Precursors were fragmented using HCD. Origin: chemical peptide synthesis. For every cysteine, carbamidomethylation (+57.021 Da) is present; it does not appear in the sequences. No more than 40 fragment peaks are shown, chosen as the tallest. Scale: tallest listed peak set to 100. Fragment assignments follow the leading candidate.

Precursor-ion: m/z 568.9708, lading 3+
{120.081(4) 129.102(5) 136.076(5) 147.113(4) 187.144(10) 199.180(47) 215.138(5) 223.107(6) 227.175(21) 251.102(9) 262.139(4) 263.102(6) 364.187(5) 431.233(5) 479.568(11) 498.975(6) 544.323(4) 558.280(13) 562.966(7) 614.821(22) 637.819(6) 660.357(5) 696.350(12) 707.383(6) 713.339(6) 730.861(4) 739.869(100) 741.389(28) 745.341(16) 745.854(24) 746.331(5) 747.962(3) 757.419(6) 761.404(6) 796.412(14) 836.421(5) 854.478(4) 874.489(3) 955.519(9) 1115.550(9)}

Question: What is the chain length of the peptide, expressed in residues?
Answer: The peptide has 14 residues.

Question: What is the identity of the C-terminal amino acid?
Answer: K = lysine.

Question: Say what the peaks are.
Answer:
147.113: y1 +K
262.139: y2 +D
741.389: y6
854.478: y7 +I
955.519: y8 +T
1115.550: y9 +C
558.280: y9++
614.821: y10++ +L
696.350: y11++ +Y
739.869: y12++ +S
796.412: y13++ +L
227.175: b2 +LL
129.102: y1-H2O
730.861: y12-H2O++
199.180: a2
562.966: precursor-H2O+++
187.144: internal TI-CO
215.138: internal TI
223.107: internal SY-CO
251.102: internal SY
364.187: internal LSY
136.076: imm Y

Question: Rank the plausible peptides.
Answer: {"LLSYLCTIPRPEDK": "99%"}

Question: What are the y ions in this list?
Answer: y1, y2, y6, y7, y8, y9, y10, y11, y12 and y13.

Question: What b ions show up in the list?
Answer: b2.